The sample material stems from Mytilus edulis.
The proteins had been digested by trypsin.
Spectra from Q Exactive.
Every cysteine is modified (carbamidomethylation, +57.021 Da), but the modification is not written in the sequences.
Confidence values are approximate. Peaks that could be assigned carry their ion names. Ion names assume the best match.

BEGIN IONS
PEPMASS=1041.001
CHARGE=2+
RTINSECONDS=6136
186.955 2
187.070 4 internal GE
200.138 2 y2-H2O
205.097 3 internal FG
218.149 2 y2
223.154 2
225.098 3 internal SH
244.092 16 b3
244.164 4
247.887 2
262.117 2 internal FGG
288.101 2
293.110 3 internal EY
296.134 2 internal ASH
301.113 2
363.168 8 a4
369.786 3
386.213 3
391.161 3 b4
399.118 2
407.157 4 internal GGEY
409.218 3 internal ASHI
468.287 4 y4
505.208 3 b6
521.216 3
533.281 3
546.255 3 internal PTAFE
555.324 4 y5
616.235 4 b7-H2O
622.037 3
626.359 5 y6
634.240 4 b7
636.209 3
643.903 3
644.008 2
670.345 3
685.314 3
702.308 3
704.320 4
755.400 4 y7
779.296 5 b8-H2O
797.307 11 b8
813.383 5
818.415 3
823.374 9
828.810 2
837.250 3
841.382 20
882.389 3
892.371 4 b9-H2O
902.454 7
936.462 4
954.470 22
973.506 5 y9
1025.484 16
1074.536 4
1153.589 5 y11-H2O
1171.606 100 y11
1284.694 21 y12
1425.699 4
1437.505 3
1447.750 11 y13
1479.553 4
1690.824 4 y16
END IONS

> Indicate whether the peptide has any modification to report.
Negative.

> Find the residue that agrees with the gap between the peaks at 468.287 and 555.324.
The step is 87.037; serine (S) has residue mass 87.032 and matches it.

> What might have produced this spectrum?
AGDFGGEYLPTAFEASHIAK (near certain, 99%)